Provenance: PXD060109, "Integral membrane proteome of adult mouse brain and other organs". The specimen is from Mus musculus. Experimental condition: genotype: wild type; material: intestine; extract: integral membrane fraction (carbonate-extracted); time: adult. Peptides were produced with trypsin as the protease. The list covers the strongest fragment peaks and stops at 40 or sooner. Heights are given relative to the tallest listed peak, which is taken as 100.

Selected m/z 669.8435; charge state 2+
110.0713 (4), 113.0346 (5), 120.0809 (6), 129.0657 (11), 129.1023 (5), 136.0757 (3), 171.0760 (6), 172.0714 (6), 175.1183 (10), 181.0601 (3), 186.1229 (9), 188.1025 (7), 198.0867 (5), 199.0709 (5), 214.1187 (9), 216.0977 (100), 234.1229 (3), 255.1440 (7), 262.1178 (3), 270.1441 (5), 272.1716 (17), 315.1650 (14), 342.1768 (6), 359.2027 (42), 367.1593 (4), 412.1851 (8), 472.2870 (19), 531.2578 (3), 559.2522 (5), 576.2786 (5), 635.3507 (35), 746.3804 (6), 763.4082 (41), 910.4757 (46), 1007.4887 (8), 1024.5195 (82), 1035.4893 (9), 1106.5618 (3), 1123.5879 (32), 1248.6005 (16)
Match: TNVNFQYISPR
How sure: secure, 99%
Explained intensity: 87% | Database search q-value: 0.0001 | Protein match: Glycerol-3-phosphate acyltransferase 3 (Gpat3, Q8C0N2) | Location: 130-140 | Species: Mus musculus | Measured neutral mass: 1337.672 Da
Assignments:
110.0713 4 ?
113.0346 5 ?
120.0809 6 Imm-F
129.0657 11 ?
129.1023 5 ?
136.0757 3 Imm-Y
171.0760 6 ?
172.0714 6 ?
175.1183 10 y_1
181.0601 3 ?
186.1229 9 internal NV-CO
188.1025 7 a_2
198.0867 5 b_2-H2O
199.0709 5 b_2-NH3
214.1187 9 internal NV
216.0977 100 b_2
234.1229 3 internal NF-CO
255.1440 7 y_2-NH3
262.1178 3 internal NF
270.1441 5 ?
272.1716 17 y_2
315.1650 14 b_3
342.1768 6 y_3-NH3
359.2027 42 y_3
367.1593 4 ?
412.1851 8 b_4-NH3
472.2870 19 y_4
531.2578 3 ?
559.2522 5 b_5-NH3
576.2786 5 b_5
635.3507 35 y_5
746.3804 6 y_6-NH3
763.4082 41 y_6
910.4757 46 y_7
1007.4887 8 y_8-NH3
1024.5195 82 y_8
1035.4893 9 ?
1106.5618 3 y_9-NH3
1123.5879 32 y_9
1248.6005 16 ?